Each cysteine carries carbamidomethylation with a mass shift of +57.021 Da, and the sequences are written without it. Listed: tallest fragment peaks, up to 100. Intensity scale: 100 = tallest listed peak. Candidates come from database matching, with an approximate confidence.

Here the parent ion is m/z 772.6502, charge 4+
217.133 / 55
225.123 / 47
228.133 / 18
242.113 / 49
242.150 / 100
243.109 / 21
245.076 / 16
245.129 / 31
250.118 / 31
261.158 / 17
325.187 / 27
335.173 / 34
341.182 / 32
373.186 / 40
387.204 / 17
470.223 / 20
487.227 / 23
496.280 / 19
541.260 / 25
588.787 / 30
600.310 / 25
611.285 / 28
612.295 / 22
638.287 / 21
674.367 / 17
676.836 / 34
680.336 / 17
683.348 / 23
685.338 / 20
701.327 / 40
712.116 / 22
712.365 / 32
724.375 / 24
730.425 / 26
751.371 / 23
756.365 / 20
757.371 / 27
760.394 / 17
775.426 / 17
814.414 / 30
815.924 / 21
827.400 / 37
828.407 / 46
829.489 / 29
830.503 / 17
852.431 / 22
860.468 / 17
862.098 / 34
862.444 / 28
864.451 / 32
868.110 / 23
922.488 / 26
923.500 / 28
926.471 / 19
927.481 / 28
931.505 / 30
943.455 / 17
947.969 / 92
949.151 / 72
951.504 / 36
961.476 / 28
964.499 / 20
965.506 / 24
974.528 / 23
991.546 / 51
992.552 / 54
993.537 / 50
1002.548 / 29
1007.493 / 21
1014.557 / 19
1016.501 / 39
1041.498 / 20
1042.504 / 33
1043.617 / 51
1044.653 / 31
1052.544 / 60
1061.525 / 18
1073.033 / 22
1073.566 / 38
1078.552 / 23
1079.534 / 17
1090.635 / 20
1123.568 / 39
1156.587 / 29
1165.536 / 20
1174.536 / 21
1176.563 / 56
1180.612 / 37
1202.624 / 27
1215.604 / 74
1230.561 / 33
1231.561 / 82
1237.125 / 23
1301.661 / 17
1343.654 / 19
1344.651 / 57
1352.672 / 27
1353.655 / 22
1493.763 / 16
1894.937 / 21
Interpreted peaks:
225.123,b2-NH3
242.150,b2
335.173,y3
373.186,int. QPF
487.227,int. PFQN
600.310,int. PFQNL
611.285,y5
676.836,y11 2+
712.116,y25 4+
712.365,y25 4+ 13C
724.375,y6
852.431,y7
927.481,b17-H2O 2+
947.969,y17 2+
949.151,y25 3+
965.506,y8
1007.493,y18-H2O 2+
1016.501,y18 2+
1052.544,y9
1061.525,b19 2+
1073.033,y19 2+
1123.568,y20 2+
1215.604,y10
1237.125,y22 2+
1352.672,y11
1894.937,y17
Candidates:
  IQPFQNLTLHPASSSLHYSLQLFEGMK picked at isotope +1, probability 0.90
Mods: none
Molecular formula: C141H216N36O40S
Bond coverage: 14 of 26
Organism: Homo sapiens
Neutral mass: 3086.572 Da (M+1 peak)
Residues whose order the peaks leave open: I1-Q2, P3-Q5, N6-L7, P11-L16, F23-E24, G25-K27

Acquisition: Sampled organism(s): Homo sapiens. Sample details: material: lung tissue; clinical group: lung adenocarcinoma tumor; method: nanoLC-MS/MS, Q Exactive Plus, data-dependent, label-free. The sample was digested using trypsin. The peptide ions were fragmented by HCD.